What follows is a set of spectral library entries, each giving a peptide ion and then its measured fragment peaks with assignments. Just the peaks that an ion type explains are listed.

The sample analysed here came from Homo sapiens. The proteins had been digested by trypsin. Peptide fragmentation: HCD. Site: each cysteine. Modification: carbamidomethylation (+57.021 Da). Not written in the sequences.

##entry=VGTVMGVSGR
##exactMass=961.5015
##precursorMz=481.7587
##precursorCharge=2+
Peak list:
129.102   1 = a2 | 157.097   6 = b2
159.077   2 = int(GT) | 173.129   11 = int(TV-CO)
175.119   2 = y1 | 183.113   12 = int(TV-H2O)
201.124   7 = int(TV) | 203.122   3 = int(VM-CO)
231.115   2 = int(VM) | 232.141   3 = y2
240.135   25 = b3-H2O | 258.145   16 = b3
302.149   2 = y3-NH3 | 319.173   21 = y3
329.219   3 = a4 | 339.204   24 = b4-H2O
357.212   3 = b4 | 389.187   6 = int(GTVM)
394.709   5 = y8-H2O(2+) | 418.241   8 = y4
460.263   2 = a5 | 470.244   11 = b5-H2O
475.264   86 = y5 | 488.253   3 = b5
606.305   100 = y6 | 626.338   3 = b7-H2O
705.377   19 = y7 | 806.429   3 = y8
863.443   10 = y9
How sure: 99%

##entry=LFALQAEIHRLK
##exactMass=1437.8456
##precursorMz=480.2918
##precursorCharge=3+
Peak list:
101.071   20 = immonium Q | 102.054   4 = immonium E
110.071   14 = immonium H | 120.080   100 = immonium F
129.102   11 = y1-H2O | 130.086   11 = y1-NH3
147.112   10 = y1 | 157.134   26 = int(AL-CO)
185.127   8 = int(AL) | 191.117   11 = int(FA-CO)
219.112   14 = int(FA) | 233.165   72 = a2
242.149   8 = int(LQ) | 260.196   4 = y2
261.159   13 = b2 | 313.187   13 = int(ALQ)
332.196   7 = b3 | 416.298   5 = y3
553.359   20 = y4 | 666.445   15 = y5
795.482   15 = y6 | 849.500   5 = y7-NH3
866.520   51 = y7 | 977.559   10 = y8-NH3
994.572   31 = y8
How sure: 99%

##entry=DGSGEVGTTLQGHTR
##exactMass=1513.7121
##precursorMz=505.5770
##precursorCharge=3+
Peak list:
145.061   31 = a2 | 173.056   40 = b2
175.119   24 = y1 | 187.071   21 = int(GE)
232.093   7 = a3 | 242.076   11 = b3-H2O
256.092   11 = int(SGE-H2O) | 260.087   16 = b3
274.102   20 = int(SGE) | 276.167   16 = y2
299.098   14 = b4-H2O | 356.199   12 = y6(2+)
397.717   7 = y7-H2O(2+) | 406.721   15 = y7(2+)
413.225   13 = y3 | 428.140   12 = b5-H2O
446.154   6 = b5 | 457.246   14 = y8(2+)
470.247   87 = y4 | 476.752   26 = y9-H2O(2+)
485.757   56 = y9(2+) | 526.284   20 = y10-H2O(2+)
535.289   47 = y10(2+) | 581.282   13 = y5-NH3
598.306   100 = y5 | 628.324   14 = y12(2+)
711.392   42 = y6 | 812.434   42 = y7
913.489   7 = y8 | 970.506   61 = y9
How sure: 99%

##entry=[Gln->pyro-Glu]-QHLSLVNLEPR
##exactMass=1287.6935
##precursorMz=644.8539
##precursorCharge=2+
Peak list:
110.072   15 = immonium H | 112.087   2 = immonium R-NH3
175.119   18 = y1 | 221.103   32 = a2
249.098   100 = b2 | 255.145   16 = y2-NH3
272.172   48 = y2 | 327.204   3 = int(LVN)
362.182   18 = b3 | 401.213   3 = y3
431.204   22 = b4-H2O | 449.213   12 = b4
514.297   3 = y4 | 544.287   7 = b5-H2O
628.340   11 = y5 | 727.408   14 = y6
840.494   4 = y7 | 927.529   17 = y8
1040.607   7 = y9
How sure: 99%